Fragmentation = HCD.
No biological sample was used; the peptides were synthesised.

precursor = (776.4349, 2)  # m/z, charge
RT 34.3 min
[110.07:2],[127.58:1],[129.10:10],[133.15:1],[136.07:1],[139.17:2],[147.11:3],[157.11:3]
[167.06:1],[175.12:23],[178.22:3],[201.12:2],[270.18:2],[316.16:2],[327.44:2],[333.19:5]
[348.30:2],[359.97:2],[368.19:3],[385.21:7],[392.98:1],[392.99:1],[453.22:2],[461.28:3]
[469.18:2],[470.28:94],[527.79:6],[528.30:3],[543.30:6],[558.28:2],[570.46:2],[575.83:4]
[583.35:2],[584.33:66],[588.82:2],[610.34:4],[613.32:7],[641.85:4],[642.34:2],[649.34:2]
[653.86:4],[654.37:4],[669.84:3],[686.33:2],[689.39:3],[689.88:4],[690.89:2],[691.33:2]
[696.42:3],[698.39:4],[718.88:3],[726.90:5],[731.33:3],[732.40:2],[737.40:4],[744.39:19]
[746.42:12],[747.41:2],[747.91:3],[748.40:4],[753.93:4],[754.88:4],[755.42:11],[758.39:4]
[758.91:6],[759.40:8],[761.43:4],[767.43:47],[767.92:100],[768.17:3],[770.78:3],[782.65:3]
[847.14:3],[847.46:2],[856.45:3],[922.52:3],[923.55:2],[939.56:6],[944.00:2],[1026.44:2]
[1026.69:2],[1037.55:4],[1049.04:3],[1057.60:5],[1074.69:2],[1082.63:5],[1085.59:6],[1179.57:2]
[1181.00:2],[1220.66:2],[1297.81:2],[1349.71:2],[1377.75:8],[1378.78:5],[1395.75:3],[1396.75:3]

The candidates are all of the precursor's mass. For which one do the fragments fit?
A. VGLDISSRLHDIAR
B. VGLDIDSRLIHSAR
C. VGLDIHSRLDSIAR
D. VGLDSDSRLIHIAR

VGLDIDSRLIHSAR, option B.

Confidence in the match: almost certain
Peak identities: 767.92 [precursor-NH3++], 470.28 [y8++], 584.33 [y10++], 767.43 [precursor-H2O++], 175.12 [y1], 129.10 [a2], 1377.75 [b13], 613.32 [b6], 385.21 [b4], 527.79 [y9++], 939.56 [y8], 333.19 [y3], 1082.63 [b10], 726.90 [y13++], 641.85 [y11++], 575.83 [y10-NH3++], 698.39 [y12++], 1037.55 [y9-NH3], 654.37 [b12++ iso1], 689.88 [y12-NH3++], 610.34 [b11++], 653.86 [b12++], 157.11 [y1-H2O], 696.42 [y6], 689.39 [y12-H2O++], 922.52 [y8-NH3], 1396.75 [y12 iso1], 856.45 [b8], 1395.75 [y12], 453.22 [y4-NH3], 316.16 [y3-NH3], 270.18 [b3], 110.07 [imm(H)]